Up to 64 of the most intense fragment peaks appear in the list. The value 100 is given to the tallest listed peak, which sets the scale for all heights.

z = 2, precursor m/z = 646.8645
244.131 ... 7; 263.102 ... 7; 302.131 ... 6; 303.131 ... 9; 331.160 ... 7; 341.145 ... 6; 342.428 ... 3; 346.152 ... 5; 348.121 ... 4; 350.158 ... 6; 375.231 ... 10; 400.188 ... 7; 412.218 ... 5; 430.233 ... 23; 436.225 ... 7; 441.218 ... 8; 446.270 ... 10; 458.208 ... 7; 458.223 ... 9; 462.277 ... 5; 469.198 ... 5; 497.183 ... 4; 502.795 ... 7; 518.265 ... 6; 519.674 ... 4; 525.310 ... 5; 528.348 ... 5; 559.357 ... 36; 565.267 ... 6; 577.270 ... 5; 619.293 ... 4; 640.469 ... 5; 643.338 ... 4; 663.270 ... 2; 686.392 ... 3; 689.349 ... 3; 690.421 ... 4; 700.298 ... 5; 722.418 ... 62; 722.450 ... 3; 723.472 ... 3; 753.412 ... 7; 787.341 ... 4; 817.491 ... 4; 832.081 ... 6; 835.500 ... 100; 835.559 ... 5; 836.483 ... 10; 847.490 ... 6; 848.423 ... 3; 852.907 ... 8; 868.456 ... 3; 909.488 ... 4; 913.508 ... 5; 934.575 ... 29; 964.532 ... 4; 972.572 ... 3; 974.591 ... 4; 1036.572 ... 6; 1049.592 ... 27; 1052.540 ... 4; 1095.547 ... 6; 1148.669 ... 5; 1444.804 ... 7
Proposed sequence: GSVDVIYLALSR
Conf.: 50%
Close rivals: GSVDVLYLALSR (50%)
Precursor neutral mass: 1291.714 Da
Annotated peaks under the best match:
244.131 → b3
302.131 → int(SVD)
341.145 → b4-H2O
375.231 → y3
446.270 → y4
458.223 → b5
525.310 → y9++
559.357 → y5
722.418 → y6
817.491 → y7-H2O
835.500 → y7
934.575 → y8
1049.592 → y9
1148.669 → y10

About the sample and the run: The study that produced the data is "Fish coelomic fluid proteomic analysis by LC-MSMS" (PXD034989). Protease used: trypsin. Measured on timsTOF Pro.